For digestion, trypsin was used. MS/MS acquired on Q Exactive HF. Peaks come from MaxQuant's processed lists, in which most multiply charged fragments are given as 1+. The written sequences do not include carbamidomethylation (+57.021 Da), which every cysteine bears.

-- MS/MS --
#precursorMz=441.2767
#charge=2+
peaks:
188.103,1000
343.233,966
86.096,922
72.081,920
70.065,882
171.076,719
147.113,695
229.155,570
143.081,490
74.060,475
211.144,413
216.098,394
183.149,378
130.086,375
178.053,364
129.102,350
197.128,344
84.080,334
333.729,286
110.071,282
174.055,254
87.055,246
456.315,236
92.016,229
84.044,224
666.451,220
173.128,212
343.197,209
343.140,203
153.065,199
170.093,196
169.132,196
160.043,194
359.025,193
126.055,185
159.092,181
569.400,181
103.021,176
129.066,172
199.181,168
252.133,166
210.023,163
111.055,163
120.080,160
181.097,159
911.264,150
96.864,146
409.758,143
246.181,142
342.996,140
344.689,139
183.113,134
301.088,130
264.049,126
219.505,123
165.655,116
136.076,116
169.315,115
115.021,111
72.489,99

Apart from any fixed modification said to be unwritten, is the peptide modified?
No.

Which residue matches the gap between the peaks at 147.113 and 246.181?
The spacing of 99.068 matches valine (V), whose residue mass is 99.068.

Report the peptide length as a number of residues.
A total of 8 residues.

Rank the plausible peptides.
{"NTPLLPVK": "very high"}

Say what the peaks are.
ion	m/z
y1	147.113
y2	246.181
y3	343.233
y4	456.315
y5	569.400
y6	666.451
y6++	333.729
b2	216.098
y1-H2O	129.102
y1-NH3	130.086
y2-NH3	229.155
a1	87.055
a2	188.103
int(PV-CO)	169.132
int(PL-CO)	183.149
int(PV)	197.128
int(PL)	211.144
imm(P)	70.065
imm(V)	72.081
imm(T)	74.060
imm(K-NH3)	84.080
imm(L/I)	86.096